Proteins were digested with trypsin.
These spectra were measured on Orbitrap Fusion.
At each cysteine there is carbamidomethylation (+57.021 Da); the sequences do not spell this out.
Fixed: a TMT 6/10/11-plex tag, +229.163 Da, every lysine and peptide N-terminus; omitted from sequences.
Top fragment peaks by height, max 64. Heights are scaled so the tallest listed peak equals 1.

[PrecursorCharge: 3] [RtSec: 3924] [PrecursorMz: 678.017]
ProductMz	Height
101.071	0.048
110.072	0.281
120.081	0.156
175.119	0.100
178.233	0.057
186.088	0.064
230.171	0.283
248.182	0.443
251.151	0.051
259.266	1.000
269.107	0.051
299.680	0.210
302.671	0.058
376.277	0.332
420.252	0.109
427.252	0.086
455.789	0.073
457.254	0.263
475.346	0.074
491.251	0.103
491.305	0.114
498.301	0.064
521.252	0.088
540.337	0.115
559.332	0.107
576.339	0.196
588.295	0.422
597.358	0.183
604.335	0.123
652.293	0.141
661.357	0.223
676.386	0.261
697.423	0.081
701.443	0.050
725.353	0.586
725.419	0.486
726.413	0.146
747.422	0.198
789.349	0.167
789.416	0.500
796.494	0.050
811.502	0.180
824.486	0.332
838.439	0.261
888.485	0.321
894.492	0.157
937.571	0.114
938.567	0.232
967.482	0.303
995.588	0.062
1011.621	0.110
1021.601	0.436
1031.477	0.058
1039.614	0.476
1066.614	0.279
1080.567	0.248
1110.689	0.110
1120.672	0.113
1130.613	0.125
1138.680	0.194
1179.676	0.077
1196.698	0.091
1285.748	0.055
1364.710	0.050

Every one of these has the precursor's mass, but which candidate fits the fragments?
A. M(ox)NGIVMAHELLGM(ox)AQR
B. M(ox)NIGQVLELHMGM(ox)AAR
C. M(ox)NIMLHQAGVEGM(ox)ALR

B; M(ox)NIGQVLELHMGM(ox)AAR. Matches (b and y ions) = 4 for A, 11 for B and 3 for C.

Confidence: very likely, 95%
Fragment assignments:
ion	m/z
imm(Q)	101.071
imm(H)	110.072
y1	175.119
intact tag	230.171
b2-CH4SO	427.252
y5-CH4SO	457.254
b2	491.251
y5	521.252
b3-CH4SO	540.337
a3	576.339
y6-CH4SO	588.295
b4-CH4SO	597.358
b3	604.335
y6	652.293
b4	661.357
y7-CH4SO	725.353
b5-CH4SO	725.419
y7	789.349
b5	789.416
b6-CH4SO	824.486
y8-CH4SO	838.439
b6	888.485
b7-CH4SO	937.571
y9-CH4SO	967.482
y9	1031.477
b8-CH4SO	1066.614
y10-CH4SO	1080.567
b8	1130.613
y13-CH4SO	1364.710
Probably mixed in: RPDQLVTVFAGQDK [z=3] - y1 376.277, y2 491.305, y4 676.386, b4 726.413, y5 747.422, y6 894.492, b6 938.567, b7 1039.614, b8 1138.680, b9 1285.748